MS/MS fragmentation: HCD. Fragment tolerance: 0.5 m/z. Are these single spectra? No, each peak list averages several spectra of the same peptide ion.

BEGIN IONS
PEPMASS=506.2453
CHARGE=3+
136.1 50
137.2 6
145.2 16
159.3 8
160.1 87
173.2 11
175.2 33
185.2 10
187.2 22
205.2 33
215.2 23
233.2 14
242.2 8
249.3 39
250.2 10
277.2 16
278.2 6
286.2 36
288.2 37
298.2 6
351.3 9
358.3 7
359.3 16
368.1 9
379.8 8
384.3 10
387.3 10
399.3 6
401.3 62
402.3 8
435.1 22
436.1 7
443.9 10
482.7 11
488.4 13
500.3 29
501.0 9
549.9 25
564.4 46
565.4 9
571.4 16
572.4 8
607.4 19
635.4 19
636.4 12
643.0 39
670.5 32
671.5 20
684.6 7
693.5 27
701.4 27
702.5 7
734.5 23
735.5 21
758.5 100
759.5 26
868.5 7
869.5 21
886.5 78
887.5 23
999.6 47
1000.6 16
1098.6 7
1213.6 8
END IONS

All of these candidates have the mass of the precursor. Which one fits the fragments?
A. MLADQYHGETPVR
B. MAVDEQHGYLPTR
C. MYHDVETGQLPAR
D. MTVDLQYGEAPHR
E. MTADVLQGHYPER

Answer: E
The number of matched b and y ions is 5 for A, 7 for B, 5 for C, 6 for D and 19 for E.

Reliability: secure, 99%
Annotated peaks:
175.2	y1 +R
401.3	y3 +PE
564.4	y4 +Y
701.4	y5 +H
351.3	y5²⁺
758.5	y6 +G
379.8	y6²⁺
886.5	y7 +Q
443.9	y7²⁺
999.6	y8 +L
1098.6	y9 +V
643.0	y11²⁺ +AD
693.5	y12²⁺ +T
233.2	b2 +MT
384.3	y3-NH3
868.5	y7-H2O
869.5	y7-NH3
215.2	b2-H2O
205.2	a2
286.2	b3-H2O or y2-H2O
549.9	y9²⁺ or b10-H2O²⁺
607.4	y10²⁺ or b11²⁺
136.1	imm(Y)
402.3	y3 13C
565.4	y4 13C
702.5	y5 13C
887.5	y7 13C
1000.6	y8 13C